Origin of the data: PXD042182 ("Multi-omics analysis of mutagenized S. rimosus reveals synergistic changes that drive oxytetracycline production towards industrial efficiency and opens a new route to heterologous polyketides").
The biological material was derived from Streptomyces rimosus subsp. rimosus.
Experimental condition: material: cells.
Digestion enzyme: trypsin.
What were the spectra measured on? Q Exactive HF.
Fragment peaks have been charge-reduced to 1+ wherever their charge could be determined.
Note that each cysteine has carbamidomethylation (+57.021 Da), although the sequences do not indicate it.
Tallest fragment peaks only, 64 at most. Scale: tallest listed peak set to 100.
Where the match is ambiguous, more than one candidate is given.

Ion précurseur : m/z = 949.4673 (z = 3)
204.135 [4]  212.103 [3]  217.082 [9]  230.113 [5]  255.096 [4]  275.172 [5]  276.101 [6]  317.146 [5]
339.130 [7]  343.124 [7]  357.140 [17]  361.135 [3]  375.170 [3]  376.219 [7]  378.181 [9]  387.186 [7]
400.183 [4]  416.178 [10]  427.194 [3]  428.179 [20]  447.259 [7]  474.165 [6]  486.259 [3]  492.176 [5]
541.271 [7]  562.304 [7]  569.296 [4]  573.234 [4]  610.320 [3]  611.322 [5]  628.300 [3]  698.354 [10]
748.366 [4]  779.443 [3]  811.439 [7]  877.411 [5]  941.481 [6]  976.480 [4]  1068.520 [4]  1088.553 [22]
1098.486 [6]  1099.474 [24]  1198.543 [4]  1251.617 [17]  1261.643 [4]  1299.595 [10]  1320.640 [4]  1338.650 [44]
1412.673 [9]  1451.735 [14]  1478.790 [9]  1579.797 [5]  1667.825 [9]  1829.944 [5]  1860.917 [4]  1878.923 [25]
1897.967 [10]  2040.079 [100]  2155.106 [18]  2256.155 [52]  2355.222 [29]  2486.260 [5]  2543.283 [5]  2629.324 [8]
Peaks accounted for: 217.082 (b2); 276.101 (internal-SGM); 343.124 (b4-H2O); 361.135 (b4); 375.170 (internal-SGMV); 378.181 (y3); 474.165 (b5-H2O); 492.176 (b5); 562.304 (y5); 573.234 (b6-H2O); 748.366 (y7); 877.411 (y8); 976.480 (y9); 1261.643 (y12); 1829.944 (y17); 2040.079 (y19); 2155.106 (y20); 2256.155 (y21); 2355.222 (y22); 2486.260 (y23); 2543.283 (y24)
Candidates:
- SESGMVTDPITVRPDATLVEADALCAK - 99%
Formula: C119H200N32O44S2 | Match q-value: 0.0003 | Source protein: Inosine-5'-monophosphate dehydrogenase (guaB2, A0ABY3Z4R1) | Protein's organism: Streptomyces rimosus | Observed mass: 2845.380 Da